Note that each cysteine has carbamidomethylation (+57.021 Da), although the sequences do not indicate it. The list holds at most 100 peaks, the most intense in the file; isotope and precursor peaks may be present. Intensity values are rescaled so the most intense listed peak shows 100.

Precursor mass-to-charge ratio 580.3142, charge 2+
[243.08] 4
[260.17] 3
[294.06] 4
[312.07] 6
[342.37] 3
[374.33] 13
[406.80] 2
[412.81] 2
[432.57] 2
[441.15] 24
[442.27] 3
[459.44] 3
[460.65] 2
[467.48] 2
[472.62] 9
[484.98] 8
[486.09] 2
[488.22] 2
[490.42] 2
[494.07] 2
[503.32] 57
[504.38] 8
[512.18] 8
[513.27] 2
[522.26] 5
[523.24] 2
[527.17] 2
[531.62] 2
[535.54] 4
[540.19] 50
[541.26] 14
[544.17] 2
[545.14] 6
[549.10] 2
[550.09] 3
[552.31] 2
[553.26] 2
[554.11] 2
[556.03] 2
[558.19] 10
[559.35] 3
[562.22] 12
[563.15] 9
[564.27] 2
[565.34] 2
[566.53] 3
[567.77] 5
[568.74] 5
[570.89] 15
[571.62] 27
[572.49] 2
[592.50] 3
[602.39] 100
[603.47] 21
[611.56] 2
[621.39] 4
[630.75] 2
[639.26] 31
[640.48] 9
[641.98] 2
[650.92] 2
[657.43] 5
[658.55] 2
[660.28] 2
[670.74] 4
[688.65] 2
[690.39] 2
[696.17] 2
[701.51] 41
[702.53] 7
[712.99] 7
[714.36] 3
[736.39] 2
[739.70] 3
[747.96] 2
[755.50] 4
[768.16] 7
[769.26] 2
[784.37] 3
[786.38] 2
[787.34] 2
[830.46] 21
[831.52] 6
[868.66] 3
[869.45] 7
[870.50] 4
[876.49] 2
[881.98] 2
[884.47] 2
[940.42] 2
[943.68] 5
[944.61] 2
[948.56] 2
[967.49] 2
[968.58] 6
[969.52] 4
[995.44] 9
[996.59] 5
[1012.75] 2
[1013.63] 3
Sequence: ESIEVVENIK
Confidence: 99%
Calculated monoisotopic mass: 1158.6132 Da
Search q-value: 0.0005
Source protein: Ribosome quality control complex subunit 1 (RQC1, Q05468)
Residues: 669-678
Species: Saccharomyces cerevisiae
Measured neutral mass: 1158.614 Da
Order not shown by the fragments: E1-S2, I9-K10
Ion assignments: 260.17: y2, 374.33: y3, 503.32: y4, 602.39: y5, 701.51: y6, 830.46: y7, 472.62: y8++, 558.19: b5, 657.43: b6, 786.38: b7, 441.15: b4-H2O, 995.44: b9-H2O, 571.62: p-H2O++, 442.27: b4-H2O 13C, 504.38: y4 13C, 559.35: b5 13C, 603.47: y5 13C, 658.55: b6 13C, 702.53: y6 13C, 831.52: y7 13C

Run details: The sample analysed here came from Saccharomyces cerevisiae. Experimental condition: run type: fraction series; material: mother cells; time: one synchronized cell cycle from virgin G1 cells; fraction: 3. The peptides result from digestion with trypsin. Instrument for these spectra: LTQ Orbitrap. Fragment m/z values are accurate only to about 0.5.